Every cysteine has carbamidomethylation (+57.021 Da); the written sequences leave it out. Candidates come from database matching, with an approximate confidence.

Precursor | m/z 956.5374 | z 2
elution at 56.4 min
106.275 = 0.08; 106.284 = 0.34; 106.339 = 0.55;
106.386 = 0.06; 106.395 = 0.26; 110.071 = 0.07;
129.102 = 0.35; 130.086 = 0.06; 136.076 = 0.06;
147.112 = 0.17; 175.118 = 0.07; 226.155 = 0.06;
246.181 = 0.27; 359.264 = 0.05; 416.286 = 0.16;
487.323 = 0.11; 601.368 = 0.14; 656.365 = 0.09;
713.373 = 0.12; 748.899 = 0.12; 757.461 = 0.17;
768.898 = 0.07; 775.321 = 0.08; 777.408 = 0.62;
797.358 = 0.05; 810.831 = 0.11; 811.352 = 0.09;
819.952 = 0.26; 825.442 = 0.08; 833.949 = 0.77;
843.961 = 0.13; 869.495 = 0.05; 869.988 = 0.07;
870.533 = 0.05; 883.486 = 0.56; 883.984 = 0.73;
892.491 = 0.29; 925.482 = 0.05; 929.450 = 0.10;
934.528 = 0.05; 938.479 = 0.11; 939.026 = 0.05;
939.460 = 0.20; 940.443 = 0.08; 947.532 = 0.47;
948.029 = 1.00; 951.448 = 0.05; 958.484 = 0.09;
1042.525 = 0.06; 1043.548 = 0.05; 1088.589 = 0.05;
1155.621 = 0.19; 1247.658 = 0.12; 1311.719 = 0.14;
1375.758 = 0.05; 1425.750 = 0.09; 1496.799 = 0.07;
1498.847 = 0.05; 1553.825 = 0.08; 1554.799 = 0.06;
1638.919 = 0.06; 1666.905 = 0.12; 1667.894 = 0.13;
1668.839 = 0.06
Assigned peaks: y1-H2O = 129.102; y1-NH3 = 130.086; y1 = 147.112; b2 = 226.155; y2 = 246.181; y3 = 359.264; y4 = 416.286; y5 = 487.323; y6 = 601.368; b12^2+ = 656.365; b13^2+ = 713.373; b14^2+ = 748.899; y8 = 757.461; b15-NH3^2+ = 768.898; b15^2+ = 777.408; b16-NH3^2+ = 825.442; b16^2+ = 833.949; y16^2+ = 843.961; y9 = 870.533; b17^2+ = 883.486; y17-NH3^2+ = 883.984; y17^2+ = 892.491; b8 = 929.450; prec-H2O^2+ = 947.532; prec-NH3^2+ = 948.029; b9 = 1042.525; b10 = 1155.621; b12 = 1311.719; b13 = 1425.750; b14 = 1496.799; y14 = 1498.847; b15 = 1553.825; b16 = 1666.905; b16 M+1 = 1667.894
Best match: KPGMTREELIGVNAGIVK
Certainty: 0.99
Could also be: none close
Molecular formula: C83H146N24O25S | Calculated monoisotopic mass: 1911.0612 Da | Precursor mass error: -0.5 ppm | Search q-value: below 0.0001 | Precursor neutral mass: 1911.060 Da | Residues whose order the peaks leave open: G3-M4, T5-E8, G11-V12

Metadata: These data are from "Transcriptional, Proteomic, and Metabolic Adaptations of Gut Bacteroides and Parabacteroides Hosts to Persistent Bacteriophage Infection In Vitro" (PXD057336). The proteins had been digested by trypsin. Tandem mass spectra were obtained on Orbitrap Exploris 480 by means of HCD fragmentation.